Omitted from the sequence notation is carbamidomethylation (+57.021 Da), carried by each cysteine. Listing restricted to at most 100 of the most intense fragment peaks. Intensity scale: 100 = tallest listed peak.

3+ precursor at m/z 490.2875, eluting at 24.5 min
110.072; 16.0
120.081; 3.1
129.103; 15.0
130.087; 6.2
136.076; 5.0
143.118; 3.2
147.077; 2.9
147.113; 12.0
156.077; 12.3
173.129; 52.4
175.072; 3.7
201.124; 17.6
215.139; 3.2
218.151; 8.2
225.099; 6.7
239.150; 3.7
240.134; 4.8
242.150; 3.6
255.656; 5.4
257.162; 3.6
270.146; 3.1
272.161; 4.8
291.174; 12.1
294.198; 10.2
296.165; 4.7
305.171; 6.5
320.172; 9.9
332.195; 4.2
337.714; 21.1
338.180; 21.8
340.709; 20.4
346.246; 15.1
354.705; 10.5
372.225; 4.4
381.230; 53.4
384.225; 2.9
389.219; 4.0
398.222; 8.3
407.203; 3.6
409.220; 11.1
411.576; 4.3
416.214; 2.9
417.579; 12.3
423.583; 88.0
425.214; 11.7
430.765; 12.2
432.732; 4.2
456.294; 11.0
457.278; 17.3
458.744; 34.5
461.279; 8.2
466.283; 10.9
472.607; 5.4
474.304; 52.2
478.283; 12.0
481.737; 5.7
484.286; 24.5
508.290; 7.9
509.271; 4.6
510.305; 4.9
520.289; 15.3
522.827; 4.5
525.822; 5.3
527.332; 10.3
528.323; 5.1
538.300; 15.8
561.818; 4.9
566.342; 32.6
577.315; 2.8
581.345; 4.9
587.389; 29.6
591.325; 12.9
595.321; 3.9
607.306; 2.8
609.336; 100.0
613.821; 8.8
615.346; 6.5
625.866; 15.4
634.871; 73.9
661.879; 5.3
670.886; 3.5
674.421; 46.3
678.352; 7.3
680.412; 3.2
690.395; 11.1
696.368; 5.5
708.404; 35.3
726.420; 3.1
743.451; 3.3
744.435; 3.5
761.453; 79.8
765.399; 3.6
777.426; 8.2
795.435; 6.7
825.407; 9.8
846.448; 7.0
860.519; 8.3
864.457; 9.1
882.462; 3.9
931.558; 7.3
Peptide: SLHSIAVSSIQKAK
ID confidence: very high
Mods: none; Calculated mass: 1467.8409 Da; Error: -0.2 ppm; Share of listed intensity explained: 81%; Residues the ladder does not order: none
Explained peaks:
609.336  b6
423.583  y12 3+
761.453  y7
634.871  y12 2+
381.230  y7 2+
173.129  a2
474.304  y4
674.421  y6
708.404  b7
566.342  y11 2+
587.389  y5
484.286  precursor-H2O 3+
338.180  b3
337.714  y6 2+
201.124  b2
457.278  y4-NH3
110.072  Imm-H
538.300  b5
625.866  y12-H2O 2+
520.289  b5-H2O
346.246  y3
129.103  y1-H2O
591.325  b6-H2O
430.765  y8 2+
147.113  y1
425.214  b4
690.395  b7-H2O
409.220  int HSIA
456.294  y4-H2O
466.283  y9 2+
354.705  b7 2+
294.198  y5 2+
320.172  b3-H2O
864.457  b9-H2O
860.519  y8
398.222  b8 2+
461.279  y13 3+
777.426  b8-H2O
218.151  y2
931.558  y9
795.435  b8
225.099  int HS
305.171  b6 2+
130.087  y1-NH3
661.879  b13 2+
581.345  a6
510.305  a5
272.161  int SIA
296.165  b6-H2O 2+
522.827  y10 2+
372.225  y7-H2O 2+
432.732  b9-H2O 2+
389.219  b8-H2O 2+
882.462  b9
175.072  int SS
242.150  int IQ
257.162  int QK
407.203  b4-H2O
680.412  a7
147.077  int SS-CO
416.214  int SSIQ

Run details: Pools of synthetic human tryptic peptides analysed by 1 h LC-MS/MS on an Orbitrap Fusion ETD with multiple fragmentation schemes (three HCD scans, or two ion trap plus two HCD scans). Sample details: run type: standard. The fragments were produced by HCD. The sample consists of synthetic peptides.